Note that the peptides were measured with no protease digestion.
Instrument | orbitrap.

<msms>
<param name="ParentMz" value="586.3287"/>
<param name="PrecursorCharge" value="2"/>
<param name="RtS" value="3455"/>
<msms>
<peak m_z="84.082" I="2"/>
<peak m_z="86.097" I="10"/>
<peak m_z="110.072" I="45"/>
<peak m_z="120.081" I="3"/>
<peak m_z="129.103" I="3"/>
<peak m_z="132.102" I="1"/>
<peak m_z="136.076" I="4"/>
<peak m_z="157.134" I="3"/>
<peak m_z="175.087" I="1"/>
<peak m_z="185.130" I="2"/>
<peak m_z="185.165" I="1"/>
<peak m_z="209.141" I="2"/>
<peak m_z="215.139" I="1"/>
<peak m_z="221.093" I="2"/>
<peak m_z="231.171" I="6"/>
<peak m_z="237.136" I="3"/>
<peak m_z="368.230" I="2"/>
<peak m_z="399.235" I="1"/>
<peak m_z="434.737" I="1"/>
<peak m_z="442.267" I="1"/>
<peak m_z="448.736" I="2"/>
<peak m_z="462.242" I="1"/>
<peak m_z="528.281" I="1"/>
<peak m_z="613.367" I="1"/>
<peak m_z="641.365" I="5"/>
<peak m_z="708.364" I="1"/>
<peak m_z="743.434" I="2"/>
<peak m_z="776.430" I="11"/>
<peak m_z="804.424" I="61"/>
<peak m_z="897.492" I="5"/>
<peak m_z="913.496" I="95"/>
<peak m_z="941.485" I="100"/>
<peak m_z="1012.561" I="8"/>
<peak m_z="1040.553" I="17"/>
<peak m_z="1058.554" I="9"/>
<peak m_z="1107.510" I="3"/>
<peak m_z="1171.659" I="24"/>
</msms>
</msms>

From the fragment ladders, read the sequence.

Precursor record: m/z 586.3287 | charge 2+ | neutral mass 1170.643 Da.

From a start of water plus a proton (19.018), the y ions read from the C-terminal end:
y1 132.102: +113.084 = L/I
y2 231.171: +99.069 = V
y3 368.230: +137.059 = H
y? 1058.554: +690.324 = a stretch of undetermined residues
Last y ion to MH+: 113.10 = L/I

b series | from N-terminus | start H+ (1.007):
b? 399.235: +398.228 = a stretch of undetermined residues
b? 528.281: +129.046 = E
b? 641.365: +113.084 = L/I
b? 804.424: +163.059 = Y
b? 941.485: +137.061 = H
b? 1040.553: +99.068 = V
From the end of the b ladder to the whole peptide (MH+, less water): 113.09 = L/I

Between the cleavages of b 399.235 and y 1058.554, by the precursor mass: 285.13 = perhaps E + R, or V + W (order unknown)

These singly charged ions give only part of the sequence: L[285.13 Da]ELYHVL. Leu and Ile weigh the same, so both are written L.

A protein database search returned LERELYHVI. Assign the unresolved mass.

ER weighs 285.144, for the gap of 285.13.
The whole peptide comes to 1170.640 Da, against 1170.643 measured.

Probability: 0.99
Ion assignments: 941.485 b7, 913.496 a7, 804.424 b6, 110.072 imm. H, 1040.553 b8, 776.430 a6, 86.097 imm. L/I, 1058.554 y8, 1012.561 a8, 231.171 y2, 641.365 b5, 136.076 imm. Y, 237.136 internal HV, 368.230 y3, 209.141 internal HV-CO, 528.281 b4, 462.242 b7-H2O(2+), 613.367 a5, 132.102 y1, 215.139 a2, 399.235 b3